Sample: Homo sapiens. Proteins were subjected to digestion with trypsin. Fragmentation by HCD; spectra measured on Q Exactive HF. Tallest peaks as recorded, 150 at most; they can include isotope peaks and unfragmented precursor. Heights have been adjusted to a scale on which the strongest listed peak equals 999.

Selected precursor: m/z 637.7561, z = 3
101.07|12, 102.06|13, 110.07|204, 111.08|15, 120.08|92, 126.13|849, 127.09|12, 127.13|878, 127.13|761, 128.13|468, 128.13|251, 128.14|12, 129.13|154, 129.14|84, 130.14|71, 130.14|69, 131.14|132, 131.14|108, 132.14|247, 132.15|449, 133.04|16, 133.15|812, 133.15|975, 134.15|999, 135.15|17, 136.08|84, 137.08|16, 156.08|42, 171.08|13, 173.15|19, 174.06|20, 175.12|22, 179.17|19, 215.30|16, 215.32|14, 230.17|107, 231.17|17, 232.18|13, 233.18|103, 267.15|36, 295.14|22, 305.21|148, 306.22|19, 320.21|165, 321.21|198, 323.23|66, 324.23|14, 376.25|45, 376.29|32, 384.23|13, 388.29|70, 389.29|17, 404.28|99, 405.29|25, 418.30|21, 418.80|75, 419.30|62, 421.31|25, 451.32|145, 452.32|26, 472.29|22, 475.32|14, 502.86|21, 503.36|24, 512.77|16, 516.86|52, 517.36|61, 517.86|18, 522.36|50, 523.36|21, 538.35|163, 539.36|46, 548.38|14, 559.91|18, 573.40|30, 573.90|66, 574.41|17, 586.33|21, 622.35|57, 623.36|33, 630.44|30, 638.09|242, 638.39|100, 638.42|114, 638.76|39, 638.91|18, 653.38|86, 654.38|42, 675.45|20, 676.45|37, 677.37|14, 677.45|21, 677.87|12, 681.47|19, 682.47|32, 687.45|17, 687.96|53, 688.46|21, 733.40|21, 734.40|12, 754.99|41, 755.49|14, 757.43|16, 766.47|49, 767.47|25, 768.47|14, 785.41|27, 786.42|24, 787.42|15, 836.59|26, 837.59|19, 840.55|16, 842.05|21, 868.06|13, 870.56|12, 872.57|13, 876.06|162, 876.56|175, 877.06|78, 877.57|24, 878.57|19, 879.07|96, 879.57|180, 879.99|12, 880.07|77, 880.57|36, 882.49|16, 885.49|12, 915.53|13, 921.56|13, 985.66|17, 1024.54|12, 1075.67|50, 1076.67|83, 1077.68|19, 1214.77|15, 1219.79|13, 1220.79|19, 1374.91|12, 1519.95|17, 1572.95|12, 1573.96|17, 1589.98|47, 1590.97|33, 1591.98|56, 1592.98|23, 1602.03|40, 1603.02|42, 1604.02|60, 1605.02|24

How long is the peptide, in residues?
9 amino acid residues.

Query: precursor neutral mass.
1910.246 Da, calculated as (m/z − 1.00728) × 3.

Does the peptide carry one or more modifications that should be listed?
Yes, it is modified: a TMTpro tag on the N-terminus, a TMTpro tag on K2, deamidation on N7 and a TMTpro tag on K9.

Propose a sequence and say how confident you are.
1. (tmtpro)-VK(tmtpro)PVLLN(deam)SK(tmtpro) | almost certain, 99%

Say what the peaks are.
134.15 (reporter) | 133.15 (reporter) | 127.13 (reporter) | 126.13 (reporter) | 133.15 (reporter) | 127.13 (reporter) | 128.13 (reporter) | 132.15 (reporter) | 128.13 (reporter) | 132.14 (reporter) | 538.35 (y2) | 129.13 (reporter) | 305.21 (tag ion) | 451.32 (y1) | 131.14 (reporter) | 131.14 (reporter) | 404.28 (b1) | 653.38 (y3) | 129.14 (reporter) | 418.80 (b2++) | 130.14 (reporter) | 130.14 (reporter) | 419.30 (b2++ 13C) | 517.36 (b4++ 13C) | 516.86 (b4++) | 1075.67 (y7) | 766.47 (y4) | 539.36 (y2 13C) | 654.38 (y3 13C) | 376.29 (a1) | 573.40 (b5++) | 452.32 (y1 13C) | 836.59 (b2) | 767.47 (y4 13C) | 405.29 (b1 13C) | 837.59 (b2 13C) | 306.22 (tag ion 13C) | 517.86 (b4++ 13C2) | 687.45 (b7++) | 135.15 (reporter) | 768.47 (y4 13C2) | 128.14 (reporter)